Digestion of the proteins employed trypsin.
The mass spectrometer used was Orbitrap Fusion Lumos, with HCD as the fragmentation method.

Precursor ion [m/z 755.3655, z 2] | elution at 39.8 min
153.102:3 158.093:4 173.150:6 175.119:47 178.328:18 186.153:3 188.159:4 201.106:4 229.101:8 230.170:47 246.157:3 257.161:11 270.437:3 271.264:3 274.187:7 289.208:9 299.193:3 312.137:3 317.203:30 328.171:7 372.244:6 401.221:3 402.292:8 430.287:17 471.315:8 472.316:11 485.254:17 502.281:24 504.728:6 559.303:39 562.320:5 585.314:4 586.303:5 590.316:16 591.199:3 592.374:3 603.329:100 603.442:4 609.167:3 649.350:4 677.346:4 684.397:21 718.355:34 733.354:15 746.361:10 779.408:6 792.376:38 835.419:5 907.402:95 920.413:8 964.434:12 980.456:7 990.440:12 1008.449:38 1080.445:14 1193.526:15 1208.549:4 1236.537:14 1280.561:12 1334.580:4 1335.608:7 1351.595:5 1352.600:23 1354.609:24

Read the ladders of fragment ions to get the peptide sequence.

The 2+ precursor ion, m/z 755.3655, has neutral mass 1508.716 Da.

With water plus a proton (19.018) as the starting point, the y ladder from the C-terminus reads:
y1 175.119: +156.101 = R
y2 274.187: +99.068 = V
y4 502.281: +228.094 = possibly D + L/I, or E + V, or M + P, or N + N
y5 603.329: +101.048 = T
y6 718.355: +115.026 = D
y8 920.413: +202.058 = possibly A + M, or D + S
y9 1080.445: +160.032 = C(+57.02)
y10 1193.526: +113.081 = L/I
Taking the last y ion from MH+ leaves 316.20 = S with the terminal +229.16

From a start of one proton (1.007), the b ions read from the N-terminal end:
b1 317.203: +316.196 = S with the terminal +229.16
b2 430.287: +113.084 = L/I
b3 590.316: +160.029 = C(+57.02)
b4 677.346: +87.030 = S
b5 792.376: +115.030 = D
b6 907.402: +115.026 = D
b7 1008.449: +101.047 = T
b9 1236.537: +228.088 = possibly M + P, or N + N
b10 1335.608: +99.071 = V
(MH+ - H2O) less the final b ion: 156.11 = R

From these steps alone: (tmt)-SLC(cam)SDDT<228.088>VR. Mass does not tell L from I, so L stands for either.

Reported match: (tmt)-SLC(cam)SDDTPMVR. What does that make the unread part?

- PM: calculated 228.093, observed 228.088
The whole peptide comes to 1508.717 Da, against 1508.716 measured.

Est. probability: 99%
Peaks accounted for: y5 at 603.329, b6 at 907.402, tag ion at 230.170, y1 at 175.119, b7 at 1008.449, b5 at 792.376, y6 at 718.355, b1 at 317.203, y4 at 502.281, y4-NH3 at 485.254, b2 at 430.287, b3 at 590.316, y10 at 1193.526, y9 at 1080.445, b9 at 1236.537, b7-H2O at 990.440, y2-NH3 at 257.161, precursor-H2O(2+) at 746.361, a1 at 289.208, y8 at 920.413, a2 at 402.292, int PM at 229.101, b10 at 1335.608, a7 at 980.456, int PMV at 328.171, y2 at 274.187, a3 at 562.320, y5-NH3 at 586.303, b4 at 677.346, y1-NH3 at 158.093, a9 at 1208.549, int PM-CO at 201.106, y5-H2O at 585.314, a4 at 649.350